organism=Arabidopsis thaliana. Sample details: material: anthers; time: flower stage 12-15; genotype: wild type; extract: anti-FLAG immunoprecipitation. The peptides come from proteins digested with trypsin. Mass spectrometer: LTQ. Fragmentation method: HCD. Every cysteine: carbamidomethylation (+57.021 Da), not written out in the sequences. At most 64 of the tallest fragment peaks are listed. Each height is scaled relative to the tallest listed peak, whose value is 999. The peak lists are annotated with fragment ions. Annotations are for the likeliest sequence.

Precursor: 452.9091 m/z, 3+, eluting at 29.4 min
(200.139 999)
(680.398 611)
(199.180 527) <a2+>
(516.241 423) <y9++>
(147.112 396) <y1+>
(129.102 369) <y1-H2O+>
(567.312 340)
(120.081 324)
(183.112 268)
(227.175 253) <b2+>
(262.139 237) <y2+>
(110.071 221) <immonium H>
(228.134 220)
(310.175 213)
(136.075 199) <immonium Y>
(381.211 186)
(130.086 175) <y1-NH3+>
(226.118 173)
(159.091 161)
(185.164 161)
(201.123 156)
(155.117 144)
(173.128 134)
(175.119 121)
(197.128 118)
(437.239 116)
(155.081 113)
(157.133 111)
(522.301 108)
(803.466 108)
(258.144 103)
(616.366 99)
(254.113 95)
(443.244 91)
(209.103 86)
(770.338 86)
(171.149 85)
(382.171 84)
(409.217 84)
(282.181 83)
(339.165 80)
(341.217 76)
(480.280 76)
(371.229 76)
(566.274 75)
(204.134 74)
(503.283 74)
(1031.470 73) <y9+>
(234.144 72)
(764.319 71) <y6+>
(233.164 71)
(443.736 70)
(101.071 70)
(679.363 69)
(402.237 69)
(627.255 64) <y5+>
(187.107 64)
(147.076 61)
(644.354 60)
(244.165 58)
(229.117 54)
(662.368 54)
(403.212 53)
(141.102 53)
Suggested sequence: IIVPGIHYSDDK
ID confidence: secure
Also possible: -
Modified residues: none; Intensity explained: 30%; Bond coverage: 6 of 11; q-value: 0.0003; Peptide ends: one end was not made by the enzyme